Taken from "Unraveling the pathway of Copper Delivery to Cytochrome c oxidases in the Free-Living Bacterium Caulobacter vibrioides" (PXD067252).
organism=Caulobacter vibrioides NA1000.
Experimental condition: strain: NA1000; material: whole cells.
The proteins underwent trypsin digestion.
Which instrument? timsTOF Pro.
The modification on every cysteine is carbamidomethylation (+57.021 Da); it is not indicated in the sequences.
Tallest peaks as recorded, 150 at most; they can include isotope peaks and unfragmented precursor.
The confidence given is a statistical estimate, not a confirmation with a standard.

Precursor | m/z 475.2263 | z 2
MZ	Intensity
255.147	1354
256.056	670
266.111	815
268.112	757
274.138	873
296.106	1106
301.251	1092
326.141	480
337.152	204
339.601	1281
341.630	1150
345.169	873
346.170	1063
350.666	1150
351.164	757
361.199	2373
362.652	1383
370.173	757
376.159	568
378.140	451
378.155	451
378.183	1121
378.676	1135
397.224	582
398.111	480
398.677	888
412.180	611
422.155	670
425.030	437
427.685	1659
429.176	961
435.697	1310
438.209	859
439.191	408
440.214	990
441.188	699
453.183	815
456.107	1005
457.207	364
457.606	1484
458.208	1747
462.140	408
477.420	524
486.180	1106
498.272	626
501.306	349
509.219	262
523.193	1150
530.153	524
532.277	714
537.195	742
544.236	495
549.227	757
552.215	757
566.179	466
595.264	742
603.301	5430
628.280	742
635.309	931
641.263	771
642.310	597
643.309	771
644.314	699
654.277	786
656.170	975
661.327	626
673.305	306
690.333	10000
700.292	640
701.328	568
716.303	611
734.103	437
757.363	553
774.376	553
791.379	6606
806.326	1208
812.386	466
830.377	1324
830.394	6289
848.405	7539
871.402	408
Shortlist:
1) TGTSQNWR (99%)
Mods: none | Formula: C39H60N14O14 | Error: -3.5 ppm | Explained intensity: 40% | Cleavages seen: 5 of 7 | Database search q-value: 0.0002
Labelled peaks: y2 = 361.199 | y4 = 603.301 | y5 = 690.333 | y6 = 791.379 | y7 = 848.405 | y5-17 = 673.305 | y7-18 = 830.394 | b5-18 = 457.207